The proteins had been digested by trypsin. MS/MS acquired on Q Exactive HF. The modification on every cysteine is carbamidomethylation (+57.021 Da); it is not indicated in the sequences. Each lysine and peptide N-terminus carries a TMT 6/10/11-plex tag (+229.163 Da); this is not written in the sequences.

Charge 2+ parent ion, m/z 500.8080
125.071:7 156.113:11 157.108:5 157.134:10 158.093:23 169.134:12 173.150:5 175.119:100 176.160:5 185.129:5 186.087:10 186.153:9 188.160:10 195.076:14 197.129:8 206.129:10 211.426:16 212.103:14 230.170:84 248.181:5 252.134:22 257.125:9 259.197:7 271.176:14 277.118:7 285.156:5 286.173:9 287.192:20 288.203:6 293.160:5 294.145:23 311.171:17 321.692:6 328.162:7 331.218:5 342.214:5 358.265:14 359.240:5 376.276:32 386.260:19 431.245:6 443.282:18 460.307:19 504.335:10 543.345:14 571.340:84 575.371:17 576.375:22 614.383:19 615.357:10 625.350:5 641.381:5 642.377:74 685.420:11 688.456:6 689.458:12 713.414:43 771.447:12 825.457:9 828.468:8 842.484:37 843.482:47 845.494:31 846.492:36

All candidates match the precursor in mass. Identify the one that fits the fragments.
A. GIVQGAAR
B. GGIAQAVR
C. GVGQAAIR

GVGQAAIR, choice C.

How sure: very high
Annotated peaks: 157.108 -> y(1)-18 | 158.093 -> y(1)-17 | 175.119 -> y(1) | 230.170 -> tag ion | 257.125 -> internal-GQA | 259.197 -> a(1) | 271.176 -> y(2)-17 | 285.156 -> internal-VGQ | 287.192 -> b(1) | 288.203 -> y(2) | 328.162 -> internal-GQAA | 342.214 -> y(3)-17 | 358.265 -> a(2) | 359.240 -> y(3) | 386.260 -> b(2) | 443.282 -> b(3) | 543.345 -> a(4) | 571.340 -> b(4) | 614.383 -> a(5) | 615.357 -> y(6) | 625.350 -> b(5)-17 | 642.377 -> b(5) | 685.420 -> a(6) | 713.414 -> b(6)